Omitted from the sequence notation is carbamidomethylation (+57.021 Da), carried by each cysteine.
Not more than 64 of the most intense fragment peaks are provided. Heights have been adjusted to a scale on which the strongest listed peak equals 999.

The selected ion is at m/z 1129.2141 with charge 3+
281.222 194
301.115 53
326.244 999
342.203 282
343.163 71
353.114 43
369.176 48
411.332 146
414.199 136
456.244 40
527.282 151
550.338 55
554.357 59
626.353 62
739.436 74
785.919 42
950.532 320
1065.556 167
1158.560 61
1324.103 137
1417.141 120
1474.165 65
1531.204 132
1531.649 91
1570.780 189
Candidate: IVIIDNASEDDTTDVVDSFRDDIGTEIVYR
Estimated probability: 0.90
Next best: -
Modified residues: none
Elemental formula: C145H229N37O56
Theoretical neutral mass: 3384.6209 Da
Error: -0.1 ppm
Share of listed intensity explained: 72%
Cleavages seen: 9 of 29
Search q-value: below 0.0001
Precursor neutral mass: 3384.620 Da
Peak assignments: y4 at 550.338, y8 at 950.532, y9 at 1065.556, y13 at 1570.780, y20++ at 1158.560, y23++ at 1324.103, y26++ at 1474.165, b3 at 326.244, b5 at 554.357, b7 at 739.436, int(DNA) at 301.115, int(IID) at 342.203, int(IDN) at 343.163, int(IDNA) at 414.199, int(IIDN) at 456.244

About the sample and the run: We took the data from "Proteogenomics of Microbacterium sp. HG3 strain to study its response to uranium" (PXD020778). The sample derives from Microbacterium sp. Sample details: strain: HG3. The sample was digested using trypsin. What were the spectra measured on? Q Exactive HF.